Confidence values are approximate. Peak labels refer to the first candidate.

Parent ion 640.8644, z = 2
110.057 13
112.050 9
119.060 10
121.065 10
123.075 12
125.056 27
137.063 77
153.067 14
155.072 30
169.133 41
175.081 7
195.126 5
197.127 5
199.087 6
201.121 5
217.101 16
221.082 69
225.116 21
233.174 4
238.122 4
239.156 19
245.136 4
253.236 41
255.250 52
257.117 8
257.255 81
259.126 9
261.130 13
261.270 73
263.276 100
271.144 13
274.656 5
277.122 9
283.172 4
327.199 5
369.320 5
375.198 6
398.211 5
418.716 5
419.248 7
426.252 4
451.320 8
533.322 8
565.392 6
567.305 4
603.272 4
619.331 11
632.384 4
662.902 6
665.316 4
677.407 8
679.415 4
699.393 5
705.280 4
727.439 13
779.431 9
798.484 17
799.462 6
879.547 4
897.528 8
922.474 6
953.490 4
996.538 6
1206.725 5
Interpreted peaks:
ion	m/z
y1 +K[TMTpro]	451.320
y3 +EF	727.439
y4 +A	798.484
y5 +V	897.528
Best match: [Acetyl]-MIPVAEFK[TMTpro]
Confidence: 90%
Explained intensity: 5%
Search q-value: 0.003
Neutral mass: 1279.714 Da

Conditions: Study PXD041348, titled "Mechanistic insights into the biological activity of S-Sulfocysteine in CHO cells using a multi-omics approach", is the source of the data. Sample: Cricetulus griseus. Conditions of this sample: run type: fraction series; strain: CHO-K1 GS; material: cells; extract: tryptic peptides, high pH reversed-phase fraction; fraction: fraction 3. The peptides come from proteins digested with trypsin. The measurements were made on timsTOF Pro.